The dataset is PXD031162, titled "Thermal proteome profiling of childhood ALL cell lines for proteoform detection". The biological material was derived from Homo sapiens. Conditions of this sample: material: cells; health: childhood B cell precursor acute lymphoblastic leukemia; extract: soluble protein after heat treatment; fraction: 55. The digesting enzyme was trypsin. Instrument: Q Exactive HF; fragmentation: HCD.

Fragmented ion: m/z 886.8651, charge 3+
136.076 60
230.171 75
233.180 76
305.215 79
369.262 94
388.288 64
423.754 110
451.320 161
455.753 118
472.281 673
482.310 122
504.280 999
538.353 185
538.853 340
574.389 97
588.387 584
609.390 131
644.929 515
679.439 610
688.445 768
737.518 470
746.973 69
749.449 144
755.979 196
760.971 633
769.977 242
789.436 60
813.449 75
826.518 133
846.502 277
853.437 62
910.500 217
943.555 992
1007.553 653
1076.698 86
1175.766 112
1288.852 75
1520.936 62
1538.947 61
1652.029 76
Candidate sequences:
#1 [TMTpro]-K[TMTpro]PELVISYLPPGM[Oxidation]ASK[TMTpro], very strong
Chemical formula: C104[13C]21H207N21[15N]6O32S; Bonds covered: 13 of 15; Observed mass: 2657.573 Da; Order not shown by the fragments: P2-E3, G12-M13
Ions assigned:
136.076: imm. Y
305.215: whole tag
369.262: b1(2+)
423.754: y6-CH4SO(2+)
451.320: y1
455.753: y6(2+)
472.281: y7-CH4SO(2+)
482.310: b3(2+)
504.280: y7(2+)
538.353: y2
538.853: b4(2+)
588.387: b5(2+)
609.390: y3
644.929: b6(2+)
679.439: b7-H2O(2+)
688.445: b7(2+)
737.518: b1
749.449: y5-CH4SO
760.971: b8-H2O(2+)
769.977: b8(2+)
813.449: y5
826.518: b9(2+)
846.502: y6-CH4SO
910.500: y6
943.555: y7-CH4SO
1007.553: y7
1076.698: b4
1175.766: b5
1288.852: b6
1520.936: b8-H2O
1538.947: b8
1652.029: b9